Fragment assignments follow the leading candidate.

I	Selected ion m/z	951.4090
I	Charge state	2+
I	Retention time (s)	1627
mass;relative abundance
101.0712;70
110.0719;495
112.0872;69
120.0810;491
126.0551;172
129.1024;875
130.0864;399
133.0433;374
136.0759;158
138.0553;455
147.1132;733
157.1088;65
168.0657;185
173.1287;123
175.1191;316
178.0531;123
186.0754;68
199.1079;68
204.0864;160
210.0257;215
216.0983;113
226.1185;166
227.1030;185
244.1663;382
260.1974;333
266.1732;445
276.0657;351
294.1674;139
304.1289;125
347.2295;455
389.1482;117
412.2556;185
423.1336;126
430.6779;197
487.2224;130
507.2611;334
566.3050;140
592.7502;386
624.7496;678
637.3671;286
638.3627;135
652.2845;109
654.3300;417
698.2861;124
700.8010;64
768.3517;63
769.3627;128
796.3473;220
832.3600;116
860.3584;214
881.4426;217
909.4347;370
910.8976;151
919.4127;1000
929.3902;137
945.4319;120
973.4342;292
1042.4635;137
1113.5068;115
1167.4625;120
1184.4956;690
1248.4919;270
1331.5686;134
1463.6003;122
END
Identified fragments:
* 147.1132 = y1
* 260.1974 = y2
* 347.2295 = y3
* 507.2611 = y4
* 654.3300 = y5
* 769.3627 = y6
* 929.3902 = y7
* 1042.4635 = y8
* 1113.5068 = y9
* 294.1674 = b2
* 860.3584 = b7
* 430.6779 = b7(2+)
* 973.4342 = b8
* 487.2224 = b8(2+)
* 1248.4919 = b10
* 624.7496 = b10(2+)
* 698.2861 = b11(2+)
* 129.1024 = y1-18
* 130.0864 = y1-17
* 909.4347 = b8-64
* 1184.4956 = b10-64
* 1331.5686 = b11-64
* 266.1732 = a2
* 832.3600 = a7
* 919.4127 = parent-64(2+)
* 276.0657 = int. C[Carbamidomethyl]D
* 389.1482 = int. LC[Carbamidomethyl]D
* 423.1336 = int. C[Carbamidomethyl]DF
* 110.0719 = imm. H
* 112.0872 = imm. R-17
* 120.0810 = imm. F
* 133.0433 = imm. C(cam)
Proposed peptides: {"RHM[Oxidation]STC[Carbamidomethyl]ALC[Carbamidomethyl]DFC[Carbamidomethyl]SLK": 0.99}
Formula: C76H124N24O25S4; Calculated monoisotopic mass: 1900.8052 Da; Error: -0.9 ppm; Explained intensity: 67%; Source protein: Acrosin-binding protein (ACRBP, Q8NEB7); Location: 367-381; Protein's organism: Homo sapiens; Precursor neutral mass: 1900.803 Da; Residues the ladder does not order: R1-H2, M3-C6

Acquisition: The sample was taken from Homo sapiens. The sample: material: ejaculated spermatozoa. For digestion, trypsin was used. The experiment used HCD for fragmentation.